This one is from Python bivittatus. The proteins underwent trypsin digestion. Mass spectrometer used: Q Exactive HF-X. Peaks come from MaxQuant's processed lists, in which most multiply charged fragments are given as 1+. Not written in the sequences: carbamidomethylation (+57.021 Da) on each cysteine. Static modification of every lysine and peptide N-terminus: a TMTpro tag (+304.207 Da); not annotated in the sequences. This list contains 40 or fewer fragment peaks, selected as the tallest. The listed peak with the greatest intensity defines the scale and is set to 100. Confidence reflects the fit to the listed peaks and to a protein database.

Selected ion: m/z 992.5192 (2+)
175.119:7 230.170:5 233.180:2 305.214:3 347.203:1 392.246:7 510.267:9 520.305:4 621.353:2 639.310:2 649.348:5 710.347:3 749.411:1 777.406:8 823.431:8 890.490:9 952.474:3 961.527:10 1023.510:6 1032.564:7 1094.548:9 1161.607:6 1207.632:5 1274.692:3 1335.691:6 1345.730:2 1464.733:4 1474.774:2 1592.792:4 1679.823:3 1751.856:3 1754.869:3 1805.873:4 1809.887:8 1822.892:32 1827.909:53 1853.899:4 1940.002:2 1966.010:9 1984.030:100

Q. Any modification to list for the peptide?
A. No, nothing to report.

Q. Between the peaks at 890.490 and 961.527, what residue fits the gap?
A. Difference 71.037, in line with alanine (A) (residue mass 71.037).

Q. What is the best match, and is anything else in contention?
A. SQEQLAAELAEYTAR (very high, 99%)

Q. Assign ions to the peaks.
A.
175.119: y1
305.214: whole tag
347.203: y3
392.246: b1
510.267: y4
520.305: b2
621.353: a3
639.310: y5
649.348: b3
710.347: y6
749.411: a4
777.406: b4
823.431: y7
890.490: b5
952.474: y8
961.527: b6
1023.510: y9
1032.564: b7
1094.548: y10
1161.607: b8
1207.632: y11
1274.692: b9
1335.691: y12
1345.730: b10
1464.733: y13
1474.774: b11
1592.792: y14
1984.030: precursor